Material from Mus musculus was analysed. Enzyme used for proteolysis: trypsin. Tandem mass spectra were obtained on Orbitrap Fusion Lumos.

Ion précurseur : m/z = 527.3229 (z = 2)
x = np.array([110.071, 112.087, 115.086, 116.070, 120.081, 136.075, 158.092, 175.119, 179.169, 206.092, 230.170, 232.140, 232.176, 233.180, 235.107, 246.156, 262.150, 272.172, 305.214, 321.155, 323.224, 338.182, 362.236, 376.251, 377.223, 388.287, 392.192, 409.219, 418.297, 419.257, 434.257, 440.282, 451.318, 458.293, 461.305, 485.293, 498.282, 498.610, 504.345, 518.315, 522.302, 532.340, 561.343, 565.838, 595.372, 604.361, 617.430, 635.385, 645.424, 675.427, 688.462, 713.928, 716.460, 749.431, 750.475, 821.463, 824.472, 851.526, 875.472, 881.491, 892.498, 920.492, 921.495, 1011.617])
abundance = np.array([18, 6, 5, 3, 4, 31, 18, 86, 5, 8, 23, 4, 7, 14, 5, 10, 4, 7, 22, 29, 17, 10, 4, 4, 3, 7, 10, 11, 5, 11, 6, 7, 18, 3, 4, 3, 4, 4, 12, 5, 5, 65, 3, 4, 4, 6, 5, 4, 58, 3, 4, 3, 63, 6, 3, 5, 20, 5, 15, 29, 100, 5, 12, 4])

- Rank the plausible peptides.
  [TMTpro]-GGLIAYR [99%]

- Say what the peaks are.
  - immonium R-NH3, 112.087
- immonium Y, 136.075
- y1-NH3, 158.092
- y1, 175.119
- int. AY, 235.107
- whole tag, 305.214
- y2-NH3, 321.155
- y2, 338.182
- b1, 362.236
- y3-NH3, 392.192
- y3, 409.219
- b2, 419.257
- a3, 504.345
- precursor-H2O²⁺, 518.315
- y4, 522.302
- b3, 532.340
- a4, 617.430
- y5, 635.385
- b4, 645.424
- a5, 688.462
- b5, 716.460

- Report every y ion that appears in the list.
  y1, y2, y3, y4 and y5.

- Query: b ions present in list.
  b1, b2, b3, b4 and b5.

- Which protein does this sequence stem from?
  Inositol polyphosphate 1-phosphatase (Inpp1, P49442), residues 367 to 373.